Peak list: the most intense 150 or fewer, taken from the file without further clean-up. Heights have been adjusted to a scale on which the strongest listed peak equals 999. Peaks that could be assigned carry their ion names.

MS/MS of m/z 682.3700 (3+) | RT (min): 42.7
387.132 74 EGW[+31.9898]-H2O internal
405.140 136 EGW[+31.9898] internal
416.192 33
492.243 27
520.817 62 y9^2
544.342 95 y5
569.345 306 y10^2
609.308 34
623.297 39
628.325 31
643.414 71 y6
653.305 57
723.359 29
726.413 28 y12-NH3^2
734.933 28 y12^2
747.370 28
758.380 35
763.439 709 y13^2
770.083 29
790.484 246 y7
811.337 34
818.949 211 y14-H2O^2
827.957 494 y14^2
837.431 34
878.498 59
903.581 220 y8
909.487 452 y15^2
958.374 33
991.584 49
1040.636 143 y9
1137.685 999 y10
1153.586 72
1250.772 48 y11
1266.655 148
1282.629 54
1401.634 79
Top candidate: GGLYEGW[+31.9898]LPHLFVGNLLK
Conf.: 0.90
Could also be: none in contention
Molecular formula: C98H145N23O25
Calculated mass: 2044.0782 Da
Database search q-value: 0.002
Measured neutral mass: 2044.088 Da
Residues whose order the peaks leave open: G1-L3, G14-K18

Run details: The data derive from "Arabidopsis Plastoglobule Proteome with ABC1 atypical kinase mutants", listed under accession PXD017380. The biological source of the sample is Arabidopsis thaliana. Experimental condition: strain: Col-0; time: 2.5 weeks growth; medium: soil, 16 hour photoperiod. Protein cleavage by trypsin. The measurements were made on Q Exactive.